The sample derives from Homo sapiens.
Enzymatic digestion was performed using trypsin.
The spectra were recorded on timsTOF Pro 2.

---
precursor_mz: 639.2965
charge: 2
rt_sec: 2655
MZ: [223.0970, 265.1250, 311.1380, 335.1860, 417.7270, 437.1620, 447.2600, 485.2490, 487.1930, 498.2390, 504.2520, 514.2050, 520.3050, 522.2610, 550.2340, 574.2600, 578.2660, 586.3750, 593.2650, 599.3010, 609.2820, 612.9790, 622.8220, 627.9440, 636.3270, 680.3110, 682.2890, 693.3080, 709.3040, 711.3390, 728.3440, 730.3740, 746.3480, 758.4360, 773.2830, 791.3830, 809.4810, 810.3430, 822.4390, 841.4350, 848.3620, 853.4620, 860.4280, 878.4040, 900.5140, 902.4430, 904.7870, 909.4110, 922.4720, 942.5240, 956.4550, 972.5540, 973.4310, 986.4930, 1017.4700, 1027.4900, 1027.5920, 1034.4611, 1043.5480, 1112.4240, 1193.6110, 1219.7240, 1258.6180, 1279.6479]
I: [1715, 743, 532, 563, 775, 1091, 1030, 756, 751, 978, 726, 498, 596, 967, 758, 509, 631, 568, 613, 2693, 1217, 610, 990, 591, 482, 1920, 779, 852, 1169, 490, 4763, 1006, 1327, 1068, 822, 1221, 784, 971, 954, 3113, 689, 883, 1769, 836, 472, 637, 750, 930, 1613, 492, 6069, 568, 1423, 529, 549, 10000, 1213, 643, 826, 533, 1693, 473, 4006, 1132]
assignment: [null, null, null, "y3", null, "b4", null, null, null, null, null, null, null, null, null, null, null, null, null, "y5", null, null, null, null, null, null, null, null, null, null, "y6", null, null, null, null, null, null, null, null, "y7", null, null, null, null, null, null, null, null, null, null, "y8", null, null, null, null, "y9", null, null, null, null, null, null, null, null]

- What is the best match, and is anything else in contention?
  SYADLETYSTK
Confidence in the match: near certain, 99%

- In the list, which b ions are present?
  b4.